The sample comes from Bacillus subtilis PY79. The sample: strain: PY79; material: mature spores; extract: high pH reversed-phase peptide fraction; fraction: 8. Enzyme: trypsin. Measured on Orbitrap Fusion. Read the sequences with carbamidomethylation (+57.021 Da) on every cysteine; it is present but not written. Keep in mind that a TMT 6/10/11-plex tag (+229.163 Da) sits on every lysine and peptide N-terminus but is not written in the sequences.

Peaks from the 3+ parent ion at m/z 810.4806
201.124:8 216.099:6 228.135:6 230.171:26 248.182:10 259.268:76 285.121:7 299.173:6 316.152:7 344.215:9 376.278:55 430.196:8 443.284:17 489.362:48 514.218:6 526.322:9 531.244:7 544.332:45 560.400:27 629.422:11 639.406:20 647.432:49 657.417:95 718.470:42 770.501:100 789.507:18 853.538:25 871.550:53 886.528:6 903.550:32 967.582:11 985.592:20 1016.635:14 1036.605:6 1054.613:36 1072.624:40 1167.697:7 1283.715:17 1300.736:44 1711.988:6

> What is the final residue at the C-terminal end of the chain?
K, lysine.

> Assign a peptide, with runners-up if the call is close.
NVTILTNSLDIINAASALK
Chance of being right: 0.99

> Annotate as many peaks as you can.
ion	m/z
y1	376.278
y2	489.362
y3	560.400
y4	647.432
y5	718.470
y6	789.507
y7	903.550
y8	1016.635
b1	344.215
b2	443.284
b3	544.332
b4	657.417
b5	770.501
b6	871.550
b7	985.592
b8	1072.624
b10	1300.736
b14	1711.988
y4-18	629.422
y7-17	886.528
b3-18	526.322
b4-18	639.406
b6-18	853.538
b7-18	967.582
b8-18	1054.613
b9-18	1167.697
b10-17	1283.715
int VT	201.124
int TN	216.099
int IN	228.135
int INA	299.173
int SLD	316.152
int NSLD	430.196
cleaved tag	230.171

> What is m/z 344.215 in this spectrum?
That's b1 at m/z 344.215, in other words the first residue (N), charge 1+.

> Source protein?
HTH-type transcriptional regulator IolR (iolR, P46337), residues 114 to 132.

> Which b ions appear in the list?
b1, b2, b3, b4, b5, b6, b7, b8, b10 and b14.

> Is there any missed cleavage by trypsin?
There are none.